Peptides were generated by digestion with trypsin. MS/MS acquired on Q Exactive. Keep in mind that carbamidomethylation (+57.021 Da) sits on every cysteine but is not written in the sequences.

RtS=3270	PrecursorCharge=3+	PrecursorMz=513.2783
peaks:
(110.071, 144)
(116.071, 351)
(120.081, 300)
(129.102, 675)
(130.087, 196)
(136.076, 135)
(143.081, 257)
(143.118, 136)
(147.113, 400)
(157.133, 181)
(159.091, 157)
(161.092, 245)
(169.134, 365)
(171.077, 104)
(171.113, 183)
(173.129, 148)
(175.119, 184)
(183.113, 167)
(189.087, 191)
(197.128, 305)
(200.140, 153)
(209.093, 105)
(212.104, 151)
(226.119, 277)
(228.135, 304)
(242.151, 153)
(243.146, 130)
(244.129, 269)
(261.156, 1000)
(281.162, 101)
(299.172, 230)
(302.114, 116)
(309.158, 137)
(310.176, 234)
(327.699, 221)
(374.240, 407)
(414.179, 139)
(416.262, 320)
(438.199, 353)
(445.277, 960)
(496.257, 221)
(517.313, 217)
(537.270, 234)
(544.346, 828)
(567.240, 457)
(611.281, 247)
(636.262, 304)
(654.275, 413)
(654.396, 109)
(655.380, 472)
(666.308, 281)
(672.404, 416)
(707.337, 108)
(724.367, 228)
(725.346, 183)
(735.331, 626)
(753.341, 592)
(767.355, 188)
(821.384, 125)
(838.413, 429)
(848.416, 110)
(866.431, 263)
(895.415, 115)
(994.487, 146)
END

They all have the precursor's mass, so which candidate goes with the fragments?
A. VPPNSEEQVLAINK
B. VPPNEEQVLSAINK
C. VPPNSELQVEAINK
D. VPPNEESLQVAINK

D, i.e. VPPNEESLQVAINK. Matched b and y ions stand at 6 for A, 7 for B, 5 for C and 12 for D.

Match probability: 0.95
Explained peaks: 129.102 y1-H2O, 130.087 y1-NH3, 143.118 VA-CO internal, 147.113 y1, 169.134 a2, 171.113 VA internal, 197.128 b2, 200.140 QV-CO internal, 212.104 PN internal, 228.135 QV internal, 242.151 LQ internal, 243.146 y2-H2O, 244.129 y2-NH3, 261.156 y2, 299.172 QVA internal, 309.158 PPN internal, 374.240 y3, 438.199 PPNE internal, 445.277 y4, 537.270 b5, 544.346 y5, 567.240 PPNEE internal, 654.275 PPNEES internal, 655.380 y6-NH3, 666.308 b6, 672.404 y6, 725.346 a7, 735.331 b7-H2O, 753.341 b7, 848.416 b8-H2O, 866.431 b8, 994.487 b9